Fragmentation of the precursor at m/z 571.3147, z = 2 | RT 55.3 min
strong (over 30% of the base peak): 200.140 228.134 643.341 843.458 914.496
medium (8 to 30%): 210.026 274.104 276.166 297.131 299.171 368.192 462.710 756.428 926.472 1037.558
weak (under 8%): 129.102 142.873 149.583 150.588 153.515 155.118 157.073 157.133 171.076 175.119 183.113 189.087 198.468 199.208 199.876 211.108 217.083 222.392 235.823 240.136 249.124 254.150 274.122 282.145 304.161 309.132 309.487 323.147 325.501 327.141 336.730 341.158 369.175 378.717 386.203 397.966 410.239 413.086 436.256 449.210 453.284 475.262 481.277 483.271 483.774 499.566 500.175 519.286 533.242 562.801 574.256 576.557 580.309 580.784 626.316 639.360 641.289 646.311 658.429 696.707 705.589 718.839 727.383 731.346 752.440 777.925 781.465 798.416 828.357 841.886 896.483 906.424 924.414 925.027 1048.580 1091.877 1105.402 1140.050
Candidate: NLASLPIEER
Posterior probability: 99%
Calculated monoisotopic mass: 1140.6139 Da
Mass error: +0.8 ppm
Share of listed intensity explained: 57%
Bonds covered: 6 of 9
Protein: Phenylalanine--tRNA ligase alpha subunit (pheS, Q3ZZD3)
Order not fixed by the main ion series: N1-L2, P6-E8
Fragment annotation: 914.496 y8, 643.341 y5, 200.140 a2, 843.458 y7, 228.134 b2, 299.171 b3, 756.428 y6, 368.192 b4-H2O, 304.161 y2, 282.145 b3-NH3, 481.277 b5-H2O, 386.203 b4, 175.119 y1, 896.483 y8-H2O, 369.175 b4-NH3, 562.801 precursor-NH3 2+, 211.108 b2-NH3, 626.316 y5-NH3, 378.717 y6 2+
Probable second peptide in the scan: SEGAAFYELR (2+, m/z 571.78): 217.083 b2, 274.104 b3, 580.309 y4, 727.383 y5, 798.416 y6, 926.472 y8

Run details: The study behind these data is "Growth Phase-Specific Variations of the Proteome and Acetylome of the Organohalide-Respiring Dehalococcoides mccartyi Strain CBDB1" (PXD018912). Derived from Dehalococcoides mccartyi CBDB1. Urea lysis with freeze/thaw and sonication, DTT/IAA, trypsin digestion, C18 desalting; acetyl-lysine peptides enriched with PTMScan antibody beads; nanoLC C18 100 min gradient, Orbitrap Fusion or Q Exactive HF, HCD data-dependent acquisition. The sample: strain: CBDB1; material: cells; medium: carbonate-buffered synthetic medium with acetate, hydrogen and 1,2,3-trichlorobenzene. Digested with trypsin.